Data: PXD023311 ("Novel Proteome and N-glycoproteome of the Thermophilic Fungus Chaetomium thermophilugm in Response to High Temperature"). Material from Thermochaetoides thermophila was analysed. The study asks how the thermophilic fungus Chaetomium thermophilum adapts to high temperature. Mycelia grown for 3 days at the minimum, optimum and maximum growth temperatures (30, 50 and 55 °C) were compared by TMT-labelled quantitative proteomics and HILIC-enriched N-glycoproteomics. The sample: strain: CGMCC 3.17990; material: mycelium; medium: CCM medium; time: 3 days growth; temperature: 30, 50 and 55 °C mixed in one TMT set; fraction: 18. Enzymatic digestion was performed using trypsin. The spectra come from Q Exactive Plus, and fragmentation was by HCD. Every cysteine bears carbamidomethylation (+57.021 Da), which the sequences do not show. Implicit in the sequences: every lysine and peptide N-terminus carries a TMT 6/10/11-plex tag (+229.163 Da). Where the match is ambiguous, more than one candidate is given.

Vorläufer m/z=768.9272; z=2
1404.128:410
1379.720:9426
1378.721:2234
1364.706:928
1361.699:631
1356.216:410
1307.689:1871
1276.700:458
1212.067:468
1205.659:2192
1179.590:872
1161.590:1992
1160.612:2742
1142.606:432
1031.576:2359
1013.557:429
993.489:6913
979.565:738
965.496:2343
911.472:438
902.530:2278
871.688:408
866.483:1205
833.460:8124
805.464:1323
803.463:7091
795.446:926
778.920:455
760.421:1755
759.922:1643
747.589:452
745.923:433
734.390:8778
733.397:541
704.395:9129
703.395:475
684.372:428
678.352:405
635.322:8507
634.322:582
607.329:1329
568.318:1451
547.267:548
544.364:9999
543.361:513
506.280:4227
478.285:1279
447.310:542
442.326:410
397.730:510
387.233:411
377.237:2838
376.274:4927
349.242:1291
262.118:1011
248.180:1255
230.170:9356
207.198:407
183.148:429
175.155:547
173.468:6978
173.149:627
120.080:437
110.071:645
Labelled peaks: 120.08 F immonium, 230.17 tag ion, 349.24 a1, 376.27 y1, 377.24 b1, 447.31 y2, 478.29 a2, 506.28 b2, 544.36 y3, 607.33 a3, 635.32 b3, 704.40 y4, 734.39 b4, 759.92 precursor-H2O^2, 760.42 precursor-H2O^2 iso1, 803.46 y5, 805.46 a5, 833.46 b5, 902.53 y6, 965.50 a6, 993.49 b6, 1013.56 y7-H2O, 1031.58 y7, 1142.61 y8-H2O, 1160.61 y8
Candidate: FEEVVCPAK
ID confidence: 0.99
Chemical formula: C64[13C]8H115N13[15N]2O19S | Theoretical neutral mass: 1535.8423 Da | Matched intensity: 69% | Bond coverage: 8 of 8 | From protein: Uridylate kinase (CTHT_0054350, G0SBP9) | Species: Chaetomium thermophilum | Order taken from the database: none